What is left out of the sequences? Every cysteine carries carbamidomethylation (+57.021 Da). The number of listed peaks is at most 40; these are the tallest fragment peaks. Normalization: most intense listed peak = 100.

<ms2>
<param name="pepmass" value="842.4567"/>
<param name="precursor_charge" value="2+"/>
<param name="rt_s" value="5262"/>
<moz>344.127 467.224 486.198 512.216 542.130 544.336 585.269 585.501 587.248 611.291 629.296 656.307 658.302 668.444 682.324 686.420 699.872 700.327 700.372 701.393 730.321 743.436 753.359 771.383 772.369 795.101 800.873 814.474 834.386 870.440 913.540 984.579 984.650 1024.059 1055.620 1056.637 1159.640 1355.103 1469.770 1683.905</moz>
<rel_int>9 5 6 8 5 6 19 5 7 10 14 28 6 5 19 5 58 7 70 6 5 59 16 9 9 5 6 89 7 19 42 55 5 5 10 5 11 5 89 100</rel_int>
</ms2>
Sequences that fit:
1) ITAPDMAAVAGAANVAIK (near certain, 99%)
Mods: none
Calculated mass: 1682.9025 Da
Mass error: -2.2 ppm
Intensity explained: 84%
Backbone bonds with an ion: 9 of 17
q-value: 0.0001
Precursor neutral mass: 1682.899 Da
Order taken from the database: I1-T2, P4-M6, N14-K18
Assignments:
544.34 y(5)
686.42 y(7)
743.44 y(8)
814.47 y(9)
913.54 y(10)
984.58 y(11)
1055.62 y(12)
699.87 y(15)++
1469.77 y(16)
629.30 b(6)
700.33 b(7)
771.38 b(8)
870.44 b(9)
611.29 b(6)-H2O
682.32 b(7)-H2O
753.36 b(8)-H2O
1683.91 parent
344.13 int(PDM)
486.20 int(PDMAA)
585.27 int(PDMAAV)
700.37 y(15)++ isotope

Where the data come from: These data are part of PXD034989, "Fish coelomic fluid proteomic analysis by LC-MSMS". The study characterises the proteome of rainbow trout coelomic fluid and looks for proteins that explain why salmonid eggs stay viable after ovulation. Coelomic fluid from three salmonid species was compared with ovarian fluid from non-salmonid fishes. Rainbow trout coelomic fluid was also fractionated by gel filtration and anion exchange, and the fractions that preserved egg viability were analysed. Proteins were digested with trypsin. The instrument used was timsTOF Pro.